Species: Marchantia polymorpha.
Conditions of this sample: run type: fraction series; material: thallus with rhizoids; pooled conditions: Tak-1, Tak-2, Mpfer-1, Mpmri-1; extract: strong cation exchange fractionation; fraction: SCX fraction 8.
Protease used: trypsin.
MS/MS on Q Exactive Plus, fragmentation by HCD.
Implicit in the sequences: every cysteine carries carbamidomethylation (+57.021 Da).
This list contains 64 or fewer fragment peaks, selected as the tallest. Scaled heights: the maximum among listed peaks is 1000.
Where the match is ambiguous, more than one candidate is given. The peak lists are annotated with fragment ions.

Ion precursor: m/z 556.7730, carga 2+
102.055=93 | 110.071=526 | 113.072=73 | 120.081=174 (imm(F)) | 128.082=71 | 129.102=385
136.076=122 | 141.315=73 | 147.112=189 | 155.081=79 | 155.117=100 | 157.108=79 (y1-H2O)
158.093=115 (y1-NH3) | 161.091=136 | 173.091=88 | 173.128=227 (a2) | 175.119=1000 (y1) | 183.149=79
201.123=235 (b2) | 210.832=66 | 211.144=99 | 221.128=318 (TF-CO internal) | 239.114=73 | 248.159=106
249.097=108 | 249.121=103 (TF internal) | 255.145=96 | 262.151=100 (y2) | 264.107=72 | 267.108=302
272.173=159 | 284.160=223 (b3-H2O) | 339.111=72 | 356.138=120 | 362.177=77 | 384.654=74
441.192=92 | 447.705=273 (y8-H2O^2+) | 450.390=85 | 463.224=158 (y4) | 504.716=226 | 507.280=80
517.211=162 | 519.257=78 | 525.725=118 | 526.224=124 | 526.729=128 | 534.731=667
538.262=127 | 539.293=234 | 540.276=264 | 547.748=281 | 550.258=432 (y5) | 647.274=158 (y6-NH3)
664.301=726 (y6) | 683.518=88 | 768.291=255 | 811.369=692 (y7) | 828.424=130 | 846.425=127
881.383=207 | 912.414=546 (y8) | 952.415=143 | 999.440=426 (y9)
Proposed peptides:
* LSTFNSNSSR, probability 99%
PTMs: none